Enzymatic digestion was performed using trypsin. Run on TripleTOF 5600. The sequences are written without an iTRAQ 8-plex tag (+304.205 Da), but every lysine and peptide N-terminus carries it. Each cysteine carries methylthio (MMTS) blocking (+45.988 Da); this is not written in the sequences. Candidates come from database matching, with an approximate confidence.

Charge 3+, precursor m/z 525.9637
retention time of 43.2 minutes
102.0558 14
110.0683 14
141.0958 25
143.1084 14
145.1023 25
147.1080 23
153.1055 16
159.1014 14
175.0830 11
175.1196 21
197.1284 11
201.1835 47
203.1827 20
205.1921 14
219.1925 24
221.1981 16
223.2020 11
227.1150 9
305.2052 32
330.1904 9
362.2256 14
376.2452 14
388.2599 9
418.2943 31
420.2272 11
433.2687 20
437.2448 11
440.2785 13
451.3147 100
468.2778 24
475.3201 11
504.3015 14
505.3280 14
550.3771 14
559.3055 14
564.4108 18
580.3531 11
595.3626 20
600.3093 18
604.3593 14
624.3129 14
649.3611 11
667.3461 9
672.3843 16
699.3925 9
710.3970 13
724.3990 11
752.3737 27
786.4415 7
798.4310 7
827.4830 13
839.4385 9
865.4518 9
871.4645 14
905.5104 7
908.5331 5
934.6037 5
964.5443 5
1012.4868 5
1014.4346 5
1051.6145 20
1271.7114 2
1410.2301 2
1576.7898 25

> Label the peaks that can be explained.
451.3147 → y1 +K
433.2687 → b1 +Q
504.3015 → b2 +A
752.3737 → b4 +CV
865.4518 → b5 +L
1012.4868 → b6 +M(ox)

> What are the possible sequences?
QACVLM(ox)IK
Posterior probability: 0.99

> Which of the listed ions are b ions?
b1, b2, b4, b5 and b6.